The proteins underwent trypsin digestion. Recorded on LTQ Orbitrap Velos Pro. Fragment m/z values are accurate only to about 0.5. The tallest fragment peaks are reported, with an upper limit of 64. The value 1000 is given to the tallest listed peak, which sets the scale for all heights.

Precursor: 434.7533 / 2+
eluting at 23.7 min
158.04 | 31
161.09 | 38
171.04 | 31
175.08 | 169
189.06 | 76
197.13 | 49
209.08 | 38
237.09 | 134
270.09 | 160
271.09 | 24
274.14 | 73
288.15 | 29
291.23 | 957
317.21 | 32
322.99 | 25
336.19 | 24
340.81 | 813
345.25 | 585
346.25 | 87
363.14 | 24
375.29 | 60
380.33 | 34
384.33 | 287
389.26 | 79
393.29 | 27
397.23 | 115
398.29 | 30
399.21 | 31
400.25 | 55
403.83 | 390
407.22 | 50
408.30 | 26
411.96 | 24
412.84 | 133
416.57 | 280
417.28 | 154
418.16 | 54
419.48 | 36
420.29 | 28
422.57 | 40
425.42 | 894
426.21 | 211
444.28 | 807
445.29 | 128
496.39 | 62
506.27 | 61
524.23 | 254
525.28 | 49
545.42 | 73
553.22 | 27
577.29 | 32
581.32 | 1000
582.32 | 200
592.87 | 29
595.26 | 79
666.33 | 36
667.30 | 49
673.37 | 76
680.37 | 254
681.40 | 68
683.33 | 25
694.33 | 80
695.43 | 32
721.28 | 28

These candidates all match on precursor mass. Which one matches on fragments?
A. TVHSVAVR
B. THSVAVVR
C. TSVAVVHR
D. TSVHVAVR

TSVHVAVR, listed as D. Matching b and y ions: 9 for A, 8 for B, 9 for C and 15 for D.

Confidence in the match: almost certain, 99%
Fragment matches:
| m/z | ion |
|---|---|
| 175.08 | y1 |
| 274.14 | y2 |
| 345.25 | y3 |
| 444.28 | y4 |
| 581.32 | y5 |
| 291.23 | y5(2+) |
| 680.37 | y6 |
| 340.81 | y6(2+) |
| 384.33 | y7(2+) |
| 189.06 | b2 |
| 288.15 | b3 |
| 524.23 | b5 |
| 595.26 | b6 |
| 694.33 | b7 |
| 158.04 | y1-NH3 |
| 171.04 | b2-H2O |
| 270.09 | b3-H2O |
| 407.22 | b4-H2O |
| 506.27 | b5-H2O |
| 577.29 | b6-H2O |
| 161.09 | a2 |
| 397.23 | a4 |
| 666.33 | a7 |
| 425.42 | p-H2O(2+) |
| 445.29 | y4 M+1 |
| 525.28 | b5 M+1 |
| 582.32 | y5 M+1 |
| 681.40 | y6 M+1 |
| 695.43 | b7 M+1 |